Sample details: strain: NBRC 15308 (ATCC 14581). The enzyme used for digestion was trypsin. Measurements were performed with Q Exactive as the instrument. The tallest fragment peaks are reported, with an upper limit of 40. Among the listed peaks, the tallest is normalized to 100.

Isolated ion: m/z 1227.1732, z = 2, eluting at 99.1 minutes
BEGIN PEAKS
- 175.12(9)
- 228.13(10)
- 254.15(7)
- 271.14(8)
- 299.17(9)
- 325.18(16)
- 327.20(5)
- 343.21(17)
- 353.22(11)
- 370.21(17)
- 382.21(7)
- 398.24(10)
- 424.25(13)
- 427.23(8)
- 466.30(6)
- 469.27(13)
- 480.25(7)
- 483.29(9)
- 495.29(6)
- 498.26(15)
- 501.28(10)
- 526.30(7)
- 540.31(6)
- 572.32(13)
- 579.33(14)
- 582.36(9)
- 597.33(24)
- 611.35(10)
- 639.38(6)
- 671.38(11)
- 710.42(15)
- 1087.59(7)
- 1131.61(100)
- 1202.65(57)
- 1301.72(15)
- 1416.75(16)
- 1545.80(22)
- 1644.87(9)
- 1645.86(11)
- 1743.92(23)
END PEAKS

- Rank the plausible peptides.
  GAVVAAGAIVVEDVAPYTVVAGTPAR
How sure: near certain, 99%

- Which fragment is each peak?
  y1 = 175.12, b3 = 228.13, internal-AAGA = 271.14, internal-VAAG = 299.17, b4 = 327.20, y3 = 343.21, b5 = 398.24, y4-17 = 427.23, b6 = 469.27, y5 = 501.28, b7 = 526.30, y6 = 572.32, b8-18 = 579.33, b8 = 597.33, y7 = 671.38, b9 = 710.42, y11 = 1131.61, y12 = 1202.65, y13 = 1301.72, y14 = 1416.75, y15 = 1545.80, y16 = 1644.87, y17 = 1743.92

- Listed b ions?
  b3, b4, b5, b6, b7, b8 and b9.

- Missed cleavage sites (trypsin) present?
  No missed cleavages.

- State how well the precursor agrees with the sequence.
  Theoretical m/z = 1227.1736, thus error = -0.3 ppm.

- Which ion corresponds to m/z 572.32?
  The peak at m/z 572.32 belongs to y6, i.e. the last 6 residues (AGTPAR), charge 1+.